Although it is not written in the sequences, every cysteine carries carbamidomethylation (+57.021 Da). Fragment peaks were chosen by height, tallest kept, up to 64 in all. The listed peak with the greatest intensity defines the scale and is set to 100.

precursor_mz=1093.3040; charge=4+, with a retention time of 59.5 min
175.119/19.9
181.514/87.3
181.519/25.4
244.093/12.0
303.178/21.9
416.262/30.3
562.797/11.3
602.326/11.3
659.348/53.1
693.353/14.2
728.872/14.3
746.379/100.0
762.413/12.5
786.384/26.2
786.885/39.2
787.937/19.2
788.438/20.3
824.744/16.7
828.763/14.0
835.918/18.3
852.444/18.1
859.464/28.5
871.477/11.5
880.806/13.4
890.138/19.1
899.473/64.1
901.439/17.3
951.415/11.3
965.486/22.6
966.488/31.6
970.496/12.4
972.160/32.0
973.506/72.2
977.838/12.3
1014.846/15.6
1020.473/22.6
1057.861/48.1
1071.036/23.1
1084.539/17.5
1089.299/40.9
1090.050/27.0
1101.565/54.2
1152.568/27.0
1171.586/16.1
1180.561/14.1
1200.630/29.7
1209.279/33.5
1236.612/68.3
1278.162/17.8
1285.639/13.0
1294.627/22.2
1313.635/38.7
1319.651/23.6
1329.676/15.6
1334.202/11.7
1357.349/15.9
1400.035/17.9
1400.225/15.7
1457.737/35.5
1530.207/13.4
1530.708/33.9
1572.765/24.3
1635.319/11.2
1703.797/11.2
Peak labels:
y1: 175.119
int. DQ: 244.093
y2: 303.178
y3: 416.262
b9++: 562.797
y5: 602.326
y6: 659.348
b11++: 693.353
b12++: 728.872
y7: 746.379
b6: 762.413
b13++: 786.384
y14++: 786.885
b14++: 835.918
y8: 859.464
a7: 871.477
b7: 899.473
b15++: 901.439
b16++: 965.486
y26+++: 972.160
y9: 973.506
y10-NH3: 1084.539
y10: 1101.565
y11: 1200.630
y12: 1329.676
b23++: 1334.202
y25++: 1400.225
y13: 1457.737
y14: 1572.765
b28++: 1635.319
y15: 1703.797
Candidate: IRESYIHPQFNADVMKPLTIEALMDQEVQNLSGGELQR
Confidence: almost certain
PTMs: none; Elemental formula: C190H305N53O61S2; Error: +0.8 ppm; Intensity explained: 51%; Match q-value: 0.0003; Protein: Uncharacterized protein (CHLRE_09g409350v5, A0A2K3DFI2); Taxon: Chlamydomonas reinhardtii; Precursor neutral mass: 4369.187 Da

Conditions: Source species: Chlamydomonas reinhardtii. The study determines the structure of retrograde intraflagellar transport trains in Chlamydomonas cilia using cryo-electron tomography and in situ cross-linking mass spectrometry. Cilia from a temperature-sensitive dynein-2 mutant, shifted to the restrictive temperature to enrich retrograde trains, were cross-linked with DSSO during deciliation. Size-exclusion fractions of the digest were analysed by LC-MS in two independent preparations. Recorded for this sample: strain: CC-4422 (dhc1b-3, mt+); genotype: dhc1b-3 temperature-sensitive dynein-2 heavy chain mutant; material: cilia; treatment: 34 °C for 10 hours, in situ DSSO cross-linking; medium: Tris-acetate-phosphate (TAP); extract: DSSO cross-linked peptides, size exclusion chromatography fraction; fraction: SEC B2. The sample was digested using trypsin. Acquired on Orbitrap Eclipse.